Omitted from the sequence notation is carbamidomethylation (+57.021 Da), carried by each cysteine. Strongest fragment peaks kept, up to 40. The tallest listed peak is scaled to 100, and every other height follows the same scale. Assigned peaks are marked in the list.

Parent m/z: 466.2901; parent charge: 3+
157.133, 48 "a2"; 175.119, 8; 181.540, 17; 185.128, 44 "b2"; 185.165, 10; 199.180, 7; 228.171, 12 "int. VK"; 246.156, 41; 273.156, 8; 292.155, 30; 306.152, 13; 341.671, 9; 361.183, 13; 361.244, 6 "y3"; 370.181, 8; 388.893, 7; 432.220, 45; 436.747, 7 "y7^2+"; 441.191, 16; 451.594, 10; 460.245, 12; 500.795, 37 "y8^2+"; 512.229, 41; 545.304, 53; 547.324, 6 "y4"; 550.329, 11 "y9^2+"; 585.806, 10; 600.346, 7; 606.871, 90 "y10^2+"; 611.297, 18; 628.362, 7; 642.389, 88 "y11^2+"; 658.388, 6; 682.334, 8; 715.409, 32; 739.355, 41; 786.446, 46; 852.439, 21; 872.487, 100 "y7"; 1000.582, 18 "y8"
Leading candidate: LALVKPEVWTLK (confidence 99%)
PTMs: none
Mass error: -0.4 ppm
Explained intensity: 46%
From protein: Proteasome activator complex subunit 2 (PSME2, Q9UL46)
Position in protein: 104-115
Precursor neutral mass: 1395.848 Da
Peptide ends: one end was not made by the enzyme
Residues whose order the peaks leave open: P6-V8, T10-K12

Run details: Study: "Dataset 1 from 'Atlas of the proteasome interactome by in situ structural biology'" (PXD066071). Taxonomy: Homo sapiens. The sample: treatment: in situ SDA crosslinking with UV; fraction: SEC fraction 9. Enzyme used for proteolysis: trypsin. Measured on Orbitrap Eclipse.